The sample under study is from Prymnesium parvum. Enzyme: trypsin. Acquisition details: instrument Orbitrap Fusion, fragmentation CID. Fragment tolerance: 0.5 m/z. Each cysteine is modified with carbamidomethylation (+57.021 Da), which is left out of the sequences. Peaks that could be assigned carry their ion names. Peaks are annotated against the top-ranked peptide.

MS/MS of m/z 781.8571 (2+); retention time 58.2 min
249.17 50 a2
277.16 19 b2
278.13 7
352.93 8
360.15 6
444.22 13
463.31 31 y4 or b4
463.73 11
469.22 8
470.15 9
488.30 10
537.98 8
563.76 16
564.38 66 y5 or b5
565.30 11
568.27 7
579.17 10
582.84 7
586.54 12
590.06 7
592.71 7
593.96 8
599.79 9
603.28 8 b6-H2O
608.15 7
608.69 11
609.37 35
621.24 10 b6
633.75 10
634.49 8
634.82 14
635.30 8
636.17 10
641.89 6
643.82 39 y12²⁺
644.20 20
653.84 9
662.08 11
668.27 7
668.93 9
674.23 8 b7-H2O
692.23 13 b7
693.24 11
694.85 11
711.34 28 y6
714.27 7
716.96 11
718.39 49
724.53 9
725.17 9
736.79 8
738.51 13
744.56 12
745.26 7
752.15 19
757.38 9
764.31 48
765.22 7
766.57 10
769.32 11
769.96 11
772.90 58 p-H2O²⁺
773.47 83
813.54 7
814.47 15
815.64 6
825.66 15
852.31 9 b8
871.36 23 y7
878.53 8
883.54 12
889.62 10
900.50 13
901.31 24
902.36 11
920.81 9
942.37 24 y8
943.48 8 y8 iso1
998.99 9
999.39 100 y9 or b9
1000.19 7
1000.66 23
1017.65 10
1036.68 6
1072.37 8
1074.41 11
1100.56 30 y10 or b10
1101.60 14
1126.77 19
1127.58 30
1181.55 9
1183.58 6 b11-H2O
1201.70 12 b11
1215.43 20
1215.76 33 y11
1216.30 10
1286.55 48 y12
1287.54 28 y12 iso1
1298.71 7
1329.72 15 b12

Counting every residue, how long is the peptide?
It contains 14 residues.

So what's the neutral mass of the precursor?
By the relation M = (m/z − 1.00728) × 2, M is 1561.700 Da.

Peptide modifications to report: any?
Negative.

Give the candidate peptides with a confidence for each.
{"YIADTGACFTTQSK": "99%"}

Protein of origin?
NADP-dependent oxidoreductase domain-containing protein (AB1Y20_007645, A0AB34IWQ3), residues 283 to 296.

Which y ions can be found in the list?
y6, y7, y8, y11 and y12.

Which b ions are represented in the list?
b2, b6, b7, b8, b11 and b12.